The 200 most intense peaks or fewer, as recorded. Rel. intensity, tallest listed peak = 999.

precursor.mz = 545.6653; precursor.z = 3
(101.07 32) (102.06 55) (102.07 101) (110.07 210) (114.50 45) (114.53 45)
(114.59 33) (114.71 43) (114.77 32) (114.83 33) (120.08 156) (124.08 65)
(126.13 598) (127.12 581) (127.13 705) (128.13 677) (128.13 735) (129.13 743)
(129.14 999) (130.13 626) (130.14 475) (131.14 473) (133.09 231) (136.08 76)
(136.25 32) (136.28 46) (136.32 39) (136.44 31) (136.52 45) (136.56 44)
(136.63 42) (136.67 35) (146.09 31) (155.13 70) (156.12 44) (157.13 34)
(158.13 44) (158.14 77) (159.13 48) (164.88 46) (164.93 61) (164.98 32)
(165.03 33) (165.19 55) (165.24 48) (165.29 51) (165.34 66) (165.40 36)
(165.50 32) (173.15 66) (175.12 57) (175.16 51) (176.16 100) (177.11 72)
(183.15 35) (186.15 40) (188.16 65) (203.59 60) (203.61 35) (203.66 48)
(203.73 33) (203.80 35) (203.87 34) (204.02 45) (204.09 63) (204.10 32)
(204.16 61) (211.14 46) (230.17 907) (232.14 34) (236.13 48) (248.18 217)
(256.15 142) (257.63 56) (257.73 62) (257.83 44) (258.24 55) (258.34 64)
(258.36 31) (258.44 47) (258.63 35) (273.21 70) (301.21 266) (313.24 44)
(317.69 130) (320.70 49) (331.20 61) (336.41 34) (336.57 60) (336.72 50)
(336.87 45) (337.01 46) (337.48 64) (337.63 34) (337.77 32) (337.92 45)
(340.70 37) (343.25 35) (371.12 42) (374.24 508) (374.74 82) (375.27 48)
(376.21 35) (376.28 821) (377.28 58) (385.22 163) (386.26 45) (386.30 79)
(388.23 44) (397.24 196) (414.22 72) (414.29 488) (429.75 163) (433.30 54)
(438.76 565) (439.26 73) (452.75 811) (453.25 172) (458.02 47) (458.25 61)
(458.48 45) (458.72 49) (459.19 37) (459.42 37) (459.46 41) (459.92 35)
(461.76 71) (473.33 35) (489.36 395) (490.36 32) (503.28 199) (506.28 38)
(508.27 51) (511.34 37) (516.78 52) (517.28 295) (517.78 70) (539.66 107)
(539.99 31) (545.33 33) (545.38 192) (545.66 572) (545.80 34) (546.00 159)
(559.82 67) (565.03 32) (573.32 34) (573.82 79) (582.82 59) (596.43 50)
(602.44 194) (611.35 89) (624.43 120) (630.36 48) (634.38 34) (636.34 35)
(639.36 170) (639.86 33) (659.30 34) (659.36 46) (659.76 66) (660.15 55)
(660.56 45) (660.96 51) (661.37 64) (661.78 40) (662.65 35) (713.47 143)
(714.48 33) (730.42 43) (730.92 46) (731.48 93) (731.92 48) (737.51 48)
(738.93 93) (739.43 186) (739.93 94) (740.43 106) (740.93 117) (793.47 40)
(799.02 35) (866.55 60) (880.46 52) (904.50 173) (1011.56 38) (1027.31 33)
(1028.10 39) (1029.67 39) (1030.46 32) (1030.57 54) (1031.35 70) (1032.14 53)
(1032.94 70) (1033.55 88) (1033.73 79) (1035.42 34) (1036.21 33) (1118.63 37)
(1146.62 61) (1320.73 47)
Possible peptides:
- [+229.1629]-TFISPEELIK[+229.1629] (prob. 90%)
Elemental formula: C71[13C]8H129N13[15N]2O21
Calculated monoisotopic mass: 1633.9697 Da
Explained intensity: 45%
Cleavages seen: 4 of 9
Taxon: Mus musculus
Stretches of unproven order: T1-E6
Ions assigned: 102.06 -> immonium E | 120.08 -> immonium F | 126.13 -> reporter | 127.12 -> reporter | 127.13 -> reporter | 128.13 -> reporter | 128.13 -> reporter | 129.13 -> reporter | 129.14 -> reporter | 130.13 -> reporter | 130.14 -> reporter | 131.14 -> reporter | 230.17 -> whole tag | 376.28 -> y1 | 377.28 -> y1 isotope | 489.36 -> y2 | 490.36 -> y2 isotope | 539.66 -> precursor-H2O^3 | 539.99 -> precursor-H2O^3 isotope | 545.66 -> precursor^3 | 546.00 -> precursor^3 isotope | 602.44 -> y3 | 713.47 -> y4-H2O | 714.48 -> y4-H2O isotope | 731.48 -> y4 | 904.50 -> b6 | 1033.55 -> b7 | 1118.63 -> a8 | 1146.62 -> b8

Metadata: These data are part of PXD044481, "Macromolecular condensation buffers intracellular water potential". The sample was prepared from Mus musculus. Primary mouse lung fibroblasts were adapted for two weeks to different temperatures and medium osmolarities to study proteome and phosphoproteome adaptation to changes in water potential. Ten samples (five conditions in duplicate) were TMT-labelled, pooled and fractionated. The sample: material: primary lung fibroblasts; tmt channels: control, hypoosmotic, hyperosmotic, low temperature, high temperature (duplicates) mixed in one run. Proteins were proteolysed with trypsin. The peptide ions were fragmented by HCD; the mass spectrometer was Q Exactive.